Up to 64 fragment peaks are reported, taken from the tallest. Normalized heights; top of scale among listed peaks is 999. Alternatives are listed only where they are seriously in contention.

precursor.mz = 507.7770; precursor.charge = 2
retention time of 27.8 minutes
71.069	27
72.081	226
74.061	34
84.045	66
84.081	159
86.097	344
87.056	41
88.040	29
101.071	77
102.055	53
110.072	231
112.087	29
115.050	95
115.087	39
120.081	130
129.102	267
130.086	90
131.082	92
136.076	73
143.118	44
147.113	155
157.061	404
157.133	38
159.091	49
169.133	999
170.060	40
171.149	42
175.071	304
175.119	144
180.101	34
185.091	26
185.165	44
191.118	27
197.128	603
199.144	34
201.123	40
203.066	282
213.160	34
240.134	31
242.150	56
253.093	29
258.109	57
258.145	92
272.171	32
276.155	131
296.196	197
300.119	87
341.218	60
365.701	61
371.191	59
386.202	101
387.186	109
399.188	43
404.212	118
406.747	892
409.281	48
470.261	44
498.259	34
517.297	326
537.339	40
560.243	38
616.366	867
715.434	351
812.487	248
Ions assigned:
mz,ion
72.081,Imm-V
84.045,Imm-E-H2O
84.081,Imm-K-NH3
86.097,Imm-L/I
88.040,Imm-D
101.071,Imm-Q
102.055,Imm-E
129.102,y1-H2O
130.086,y1-NH3
147.113,y1
169.133,internal PV-CO
171.149,internal VV-CO
175.071,a2
185.165,internal VL-CO
197.128,internal PV
199.144,internal VV
203.066,b2
213.160,internal VL
242.150,internal LQ
258.109,internal QE
258.145,y2-H2O
276.155,y2
296.196,internal PVV
300.119,b3
341.218,internal VLQ
371.191,a4
386.202,y3-H2O
387.186,y3-NH3
399.188,b4
404.212,y3
406.747,y7++
409.281,internal PVVL
470.261,a5
498.259,b5
517.297,y4
537.339,internal PVVLQ
616.366,y5
715.434,y6
812.487,y7
Best candidate: SDPVVLQEK (0.99)
Modified residues: none | Precursor error: +0.1 ppm | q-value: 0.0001 | Precursor neutral mass: 1013.539 Da | Residues whose order the peaks leave open: S1-D2

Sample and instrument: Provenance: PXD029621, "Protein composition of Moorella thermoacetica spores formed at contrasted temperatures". The specimen is from Moorella thermoacetica ATCC 39073. Sample details: strain: ATCC 39073; material: spores; treatment: sporulation at 55 °C; medium: meat liver agar; extract: total spore protein extract. Cleavage enzyme: trypsin. MS2 spectra: HCD, acquired on Exactive Plus.